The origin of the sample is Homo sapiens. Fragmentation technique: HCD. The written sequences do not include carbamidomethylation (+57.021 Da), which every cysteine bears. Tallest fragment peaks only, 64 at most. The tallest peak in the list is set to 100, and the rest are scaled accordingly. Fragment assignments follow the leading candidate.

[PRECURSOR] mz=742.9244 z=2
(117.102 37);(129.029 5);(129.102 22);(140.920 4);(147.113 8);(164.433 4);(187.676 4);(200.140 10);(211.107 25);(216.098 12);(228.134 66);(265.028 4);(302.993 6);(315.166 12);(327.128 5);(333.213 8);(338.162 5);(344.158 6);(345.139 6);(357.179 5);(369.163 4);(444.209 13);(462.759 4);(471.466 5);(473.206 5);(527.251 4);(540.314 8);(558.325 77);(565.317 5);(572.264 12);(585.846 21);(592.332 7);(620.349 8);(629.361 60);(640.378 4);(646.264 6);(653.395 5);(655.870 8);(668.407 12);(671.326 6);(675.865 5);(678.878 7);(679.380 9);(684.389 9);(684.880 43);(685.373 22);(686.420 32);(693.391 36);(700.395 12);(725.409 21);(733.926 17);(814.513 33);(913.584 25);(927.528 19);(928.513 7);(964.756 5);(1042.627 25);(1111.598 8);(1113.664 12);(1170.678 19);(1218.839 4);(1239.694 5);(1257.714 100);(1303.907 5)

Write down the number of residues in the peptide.
Length: 15 residues.

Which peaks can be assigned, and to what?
{"y1 +K": 147.113, "y3 +SV": 333.213, "y6 +PGA": 558.325, "y7 +K": 686.420, "y8 +K": 814.513, "y9 +V": 913.584, "y10 +E": 1042.627, "y11 +A": 1113.664, "y12 +G": 1170.678, "y12++": 585.846, "y13 +S": 1257.714, "y13++": 629.361, "y14++ +Q": 693.391, "b2 +VQ": 228.134, "b3 +S": 315.166, "b6 +GAE": 572.264, "b9 +VKK": 927.528, "y1-H2O": 129.102, "y6-H2O": 540.314, "y7-H2O": 668.407, "y14-H2O++": 684.389, "y14-NH3++": 684.880, "b2-NH3": 211.107, "a2": 200.140, "p-H2O++": 733.926, "internal QS": 216.098, "internal QSGA": 344.158, "internal SGAE": 345.139, "internal GAEV": 357.179}

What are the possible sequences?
{"VQSGAEVKKPGASVK": 0.99}